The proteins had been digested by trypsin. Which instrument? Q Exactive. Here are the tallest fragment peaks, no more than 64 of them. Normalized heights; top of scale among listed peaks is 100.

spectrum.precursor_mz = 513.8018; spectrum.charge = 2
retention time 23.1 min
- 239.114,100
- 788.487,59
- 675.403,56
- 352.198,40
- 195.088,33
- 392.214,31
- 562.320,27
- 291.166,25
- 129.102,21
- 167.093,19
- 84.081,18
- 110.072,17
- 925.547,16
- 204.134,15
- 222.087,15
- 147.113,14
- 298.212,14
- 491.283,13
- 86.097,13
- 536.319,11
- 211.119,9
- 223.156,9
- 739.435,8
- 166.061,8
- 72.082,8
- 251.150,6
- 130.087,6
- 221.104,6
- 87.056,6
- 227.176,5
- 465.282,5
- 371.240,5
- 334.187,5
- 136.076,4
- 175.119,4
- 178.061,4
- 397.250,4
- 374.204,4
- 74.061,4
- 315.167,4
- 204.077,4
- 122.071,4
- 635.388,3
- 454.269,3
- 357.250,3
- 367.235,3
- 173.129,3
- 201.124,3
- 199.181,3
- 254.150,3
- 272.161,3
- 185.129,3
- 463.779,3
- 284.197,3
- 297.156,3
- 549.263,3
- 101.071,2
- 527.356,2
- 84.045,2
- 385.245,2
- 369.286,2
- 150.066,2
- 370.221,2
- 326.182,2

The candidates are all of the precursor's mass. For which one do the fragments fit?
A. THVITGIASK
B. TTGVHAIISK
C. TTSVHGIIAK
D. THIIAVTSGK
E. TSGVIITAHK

THIIAVTSGK, option D. Counting the matched b and y ions gives 4 for A, 2 for B, 2 for C, 14 for D and 2 for E.

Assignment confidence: 99%
Matched peaks:
m/z 72.082: imm(V)
m/z 74.061: a1
m/z 84.081: imm(K-NH3)
m/z 86.097: imm(L/I)
m/z 110.072: imm(H)
m/z 129.102: y1-H2O
m/z 130.087: y1-NH3
m/z 147.113: y1
m/z 173.129: int VT-CO
m/z 185.129: int IA
m/z 199.181: int II-CO
m/z 201.124: int VT
m/z 204.134: y2
m/z 211.119: a2
m/z 221.104: b2-H2O
m/z 223.156: int HI-CO
m/z 227.176: int II
m/z 239.114: b2
m/z 251.150: int HI
m/z 254.150: int AVT-H2O
m/z 272.161: int AVT
m/z 284.197: int IAV
m/z 291.166: y3
m/z 298.212: int IIA
m/z 334.187: b3-H2O
m/z 352.198: b3
m/z 374.204: y4-H2O
m/z 385.245: int IAVT
m/z 392.214: y4
m/z 454.269: y9-H2O²⁺
m/z 465.282: b4
m/z 491.283: y5
m/z 536.319: b5
m/z 562.320: y6
m/z 635.388: b6
m/z 675.403: y7
m/z 788.487: y8
m/z 925.547: y9